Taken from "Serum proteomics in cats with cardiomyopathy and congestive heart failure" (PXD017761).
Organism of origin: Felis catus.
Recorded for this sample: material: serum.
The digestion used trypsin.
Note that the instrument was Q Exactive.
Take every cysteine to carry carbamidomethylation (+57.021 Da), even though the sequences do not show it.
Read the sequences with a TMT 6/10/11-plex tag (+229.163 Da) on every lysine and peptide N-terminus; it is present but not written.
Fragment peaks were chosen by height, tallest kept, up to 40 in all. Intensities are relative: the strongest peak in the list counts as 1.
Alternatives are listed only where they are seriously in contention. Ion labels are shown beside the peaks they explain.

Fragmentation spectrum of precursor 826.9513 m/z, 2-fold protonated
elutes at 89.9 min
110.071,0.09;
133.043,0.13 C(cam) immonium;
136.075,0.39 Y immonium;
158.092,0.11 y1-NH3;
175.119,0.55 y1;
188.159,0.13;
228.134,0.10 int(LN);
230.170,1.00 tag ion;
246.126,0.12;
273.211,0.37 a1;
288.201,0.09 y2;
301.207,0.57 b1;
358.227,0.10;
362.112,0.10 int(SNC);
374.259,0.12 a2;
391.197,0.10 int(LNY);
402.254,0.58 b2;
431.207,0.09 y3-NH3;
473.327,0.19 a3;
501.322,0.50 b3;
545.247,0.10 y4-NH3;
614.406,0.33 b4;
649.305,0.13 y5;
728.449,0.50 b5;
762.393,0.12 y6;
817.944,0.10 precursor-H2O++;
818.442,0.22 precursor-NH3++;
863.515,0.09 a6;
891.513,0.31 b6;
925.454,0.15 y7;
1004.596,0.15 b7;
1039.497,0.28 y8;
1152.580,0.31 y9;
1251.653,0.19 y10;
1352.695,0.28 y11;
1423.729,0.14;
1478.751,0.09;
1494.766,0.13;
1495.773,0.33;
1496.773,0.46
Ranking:
1) ATVLNYLSNCIR - confident, 99%
Modified residues: only the fixed ones
Elemental formula: C69[13C]4H122N19[15N]O21S
Calculated monoisotopic mass: 1651.8919 Da
Share of listed intensity explained: 84%
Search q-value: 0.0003
Neutral mass: 1651.888 Da
Order not fixed by the main ion series: S8-C10